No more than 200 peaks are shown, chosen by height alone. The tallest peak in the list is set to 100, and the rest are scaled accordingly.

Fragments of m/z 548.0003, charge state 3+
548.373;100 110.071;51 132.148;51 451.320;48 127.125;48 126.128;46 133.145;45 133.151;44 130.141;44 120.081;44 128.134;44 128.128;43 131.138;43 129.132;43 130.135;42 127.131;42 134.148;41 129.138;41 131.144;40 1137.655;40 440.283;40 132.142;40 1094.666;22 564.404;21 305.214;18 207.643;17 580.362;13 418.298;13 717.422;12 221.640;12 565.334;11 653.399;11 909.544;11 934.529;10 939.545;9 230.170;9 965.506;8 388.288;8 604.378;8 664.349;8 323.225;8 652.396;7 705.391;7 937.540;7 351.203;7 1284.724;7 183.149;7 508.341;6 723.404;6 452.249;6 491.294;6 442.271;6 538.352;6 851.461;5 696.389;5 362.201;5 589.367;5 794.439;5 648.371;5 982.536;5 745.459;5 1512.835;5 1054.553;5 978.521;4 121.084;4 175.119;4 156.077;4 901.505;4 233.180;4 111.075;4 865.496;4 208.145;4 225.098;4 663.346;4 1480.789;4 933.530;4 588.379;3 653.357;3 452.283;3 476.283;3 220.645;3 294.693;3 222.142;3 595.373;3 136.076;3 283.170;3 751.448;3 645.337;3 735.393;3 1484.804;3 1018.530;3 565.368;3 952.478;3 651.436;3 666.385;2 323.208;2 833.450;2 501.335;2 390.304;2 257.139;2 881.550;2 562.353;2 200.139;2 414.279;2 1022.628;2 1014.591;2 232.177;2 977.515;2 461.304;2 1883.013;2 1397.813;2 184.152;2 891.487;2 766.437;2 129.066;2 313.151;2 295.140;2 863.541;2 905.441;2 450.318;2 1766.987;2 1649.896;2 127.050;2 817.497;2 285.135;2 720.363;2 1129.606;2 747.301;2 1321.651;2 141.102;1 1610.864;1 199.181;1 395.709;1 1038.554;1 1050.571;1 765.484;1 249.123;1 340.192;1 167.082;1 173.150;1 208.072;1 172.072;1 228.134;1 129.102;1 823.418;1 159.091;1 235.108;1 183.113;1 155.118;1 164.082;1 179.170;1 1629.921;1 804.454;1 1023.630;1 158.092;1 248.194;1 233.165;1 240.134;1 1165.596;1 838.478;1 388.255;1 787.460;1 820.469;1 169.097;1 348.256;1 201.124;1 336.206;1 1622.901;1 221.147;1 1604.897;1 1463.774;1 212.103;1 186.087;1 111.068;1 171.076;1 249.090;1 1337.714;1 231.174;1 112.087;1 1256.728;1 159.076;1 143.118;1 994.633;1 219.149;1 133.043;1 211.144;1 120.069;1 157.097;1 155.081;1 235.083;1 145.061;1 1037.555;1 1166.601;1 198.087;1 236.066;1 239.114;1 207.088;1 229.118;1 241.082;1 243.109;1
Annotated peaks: [(451.32, "y1 +K[TMTpro]"), (564.40, "y2 +L"), (418.30, "b1 +[TMTpro]-L"), (565.33, "b2 +M[Oxidation]"), (666.39, "b3 +T"), (723.40, "b4 +G"), (794.44, "b5 +A"), (851.46, "b6 +G"), (965.51, "b7 +N"), (501.34, "b2-CH4SO"), (648.37, "b3-H2O"), (705.39, "b4-H2O"), (787.46, "b6-CH4SO"), (833.45, "b6-H2O"), (901.51, "b7-CH4SO"), (1014.59, "b8-CH4SO"), (390.30, "a1"), (305.21, "whole tag"), (126.13, "reporter"), (127.13, "reporter"), (127.13, "reporter"), (128.13, "reporter"), (128.13, "reporter"), (129.13, "reporter"), (129.14, "reporter"), (130.14, "reporter"), (130.14, "reporter"), (131.14, "reporter"), (131.14, "reporter"), (132.14, "reporter"), (132.15, "reporter"), (133.15, "reporter"), (133.15, "reporter"), (134.15, "reporter")]
ID: [TMTpro]-LM[Oxidation]TGAGNILK[TMTpro]
Estimated confidence: 0.99
Formula: C60[13C]14H130N14[15N]4O20S | Calculated mass: 1640.9781 Da | Intensity explained: 53% | From protein: Sodium/calcium exchanger 1 (Slc8a1, Q01728) | Species: Rattus norvegicus
Likely interfering peptide: [TMTpro]-M[Oxidation]IEEAGVIISTR (3+), giving y1 175.12, y4 476.28, y5 589.37, y7 745.46, b4 823.42

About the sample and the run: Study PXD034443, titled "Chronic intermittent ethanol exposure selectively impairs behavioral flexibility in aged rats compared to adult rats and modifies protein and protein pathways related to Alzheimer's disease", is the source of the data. Organism: Rattus norvegicus. The proteins had been digested by trypsin. MS instrument: Q Exactive HF.